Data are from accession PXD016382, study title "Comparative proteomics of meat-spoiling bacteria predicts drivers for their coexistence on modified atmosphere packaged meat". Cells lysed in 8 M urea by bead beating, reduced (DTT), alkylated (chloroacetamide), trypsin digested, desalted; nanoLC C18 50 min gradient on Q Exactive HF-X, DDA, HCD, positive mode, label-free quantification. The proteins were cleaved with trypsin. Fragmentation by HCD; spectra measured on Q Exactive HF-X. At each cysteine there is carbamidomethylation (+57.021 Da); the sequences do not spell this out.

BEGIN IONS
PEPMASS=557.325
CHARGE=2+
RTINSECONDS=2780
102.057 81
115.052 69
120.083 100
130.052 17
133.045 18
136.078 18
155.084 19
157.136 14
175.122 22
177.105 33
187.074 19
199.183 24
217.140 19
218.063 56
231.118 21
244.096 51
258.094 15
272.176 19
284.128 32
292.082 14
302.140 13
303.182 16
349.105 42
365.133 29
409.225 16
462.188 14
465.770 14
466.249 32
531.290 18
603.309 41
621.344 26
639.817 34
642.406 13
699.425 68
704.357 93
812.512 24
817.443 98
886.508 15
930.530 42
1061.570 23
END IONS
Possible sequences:
1. ATEIGGSLIPR (prob. 0.99)
Elemental formula: C48H84N14O16
Monoisotopic mass: 1112.6190 Da
Share of listed intensity explained: 22%
From protein: 3-phosphoshikimate 1-carboxyvinyltransferase (aroA, A0A2X0RXE0)
Organism: Brochothrix thermosphacta
Precursor neutral mass: 1112.635 Da
Order taken from the database: A1-E3, G6-I9
Ion assignments:
mz,ion
102.06,Imm-E
155.08,b(2)-H2O
175.12,y(1)
272.18,y(2)
284.13,b(3)-H2O
302.14,b(3)
642.41,y(6)
699.43,y(7)
812.51,y(8)
Probably co-isolated: GGEFGCMIITHYQR/3 at m/z 556.93, with b(2) 115.05, b(3) 244.10, y(2) 303.18, y(3) 466.25, y(4) 603.31, y(5) 704.36, y(6) 817.44, y(7) 930.53, y(8) 1061.57